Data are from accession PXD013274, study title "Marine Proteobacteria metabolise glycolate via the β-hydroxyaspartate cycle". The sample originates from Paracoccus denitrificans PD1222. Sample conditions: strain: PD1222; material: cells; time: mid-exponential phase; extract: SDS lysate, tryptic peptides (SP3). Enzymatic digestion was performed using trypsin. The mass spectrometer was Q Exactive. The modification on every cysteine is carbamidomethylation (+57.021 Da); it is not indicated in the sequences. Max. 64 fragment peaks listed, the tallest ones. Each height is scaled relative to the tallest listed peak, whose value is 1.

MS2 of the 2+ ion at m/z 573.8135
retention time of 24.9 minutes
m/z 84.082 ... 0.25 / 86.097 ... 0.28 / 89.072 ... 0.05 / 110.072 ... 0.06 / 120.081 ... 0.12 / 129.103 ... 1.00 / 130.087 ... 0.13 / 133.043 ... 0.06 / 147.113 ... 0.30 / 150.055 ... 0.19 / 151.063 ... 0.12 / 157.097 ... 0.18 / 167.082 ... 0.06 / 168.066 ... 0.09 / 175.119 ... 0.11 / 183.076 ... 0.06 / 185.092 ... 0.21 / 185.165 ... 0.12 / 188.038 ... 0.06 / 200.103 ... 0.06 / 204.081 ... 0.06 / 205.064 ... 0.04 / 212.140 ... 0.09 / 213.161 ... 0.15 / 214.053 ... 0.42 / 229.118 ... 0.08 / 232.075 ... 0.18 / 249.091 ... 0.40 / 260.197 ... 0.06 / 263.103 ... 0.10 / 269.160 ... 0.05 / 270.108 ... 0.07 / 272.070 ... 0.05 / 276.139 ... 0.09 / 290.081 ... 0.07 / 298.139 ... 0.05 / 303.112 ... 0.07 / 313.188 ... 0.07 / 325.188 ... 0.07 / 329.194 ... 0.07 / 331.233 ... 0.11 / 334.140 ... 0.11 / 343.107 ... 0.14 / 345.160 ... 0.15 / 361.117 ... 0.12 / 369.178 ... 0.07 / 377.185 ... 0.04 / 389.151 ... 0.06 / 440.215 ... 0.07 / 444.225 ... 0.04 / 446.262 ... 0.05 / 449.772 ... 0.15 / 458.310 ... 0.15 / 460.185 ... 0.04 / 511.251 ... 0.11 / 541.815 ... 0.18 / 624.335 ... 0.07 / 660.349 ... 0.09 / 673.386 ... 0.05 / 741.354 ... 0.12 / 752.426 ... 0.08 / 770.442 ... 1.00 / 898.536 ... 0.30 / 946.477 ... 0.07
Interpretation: TM(ox)KPVQDALK 0.99
Chemical formula: C49H87N13O16S
Calculated mass: 1145.6114 Da
Mass error: +0.9 ppm
Matched intensity: 55%
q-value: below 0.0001
Order not shown by the fragments: T1-M2, V5-Q6
Interpreted peaks: 84.082: imm K-17; 86.097: imm L/I; 129.103: y(1)-18; 130.087: y(1)-17; 147.113: y(1); 185.092: b(2)-64; 249.091: b(2); 260.197: y(2); 313.188: b(3)-64; 325.188: internal PVQ; 331.233: y(3); 377.185: b(3); 440.215: internal PVQD; 446.262: y(4); 449.772: y(8)^2; 511.251: internal PVQDA; 541.815: parent-64^2; 624.335: internal PVQDAL; 673.386: y(6); 752.426: y(7)-18; 770.442: y(7); 898.536: y(8)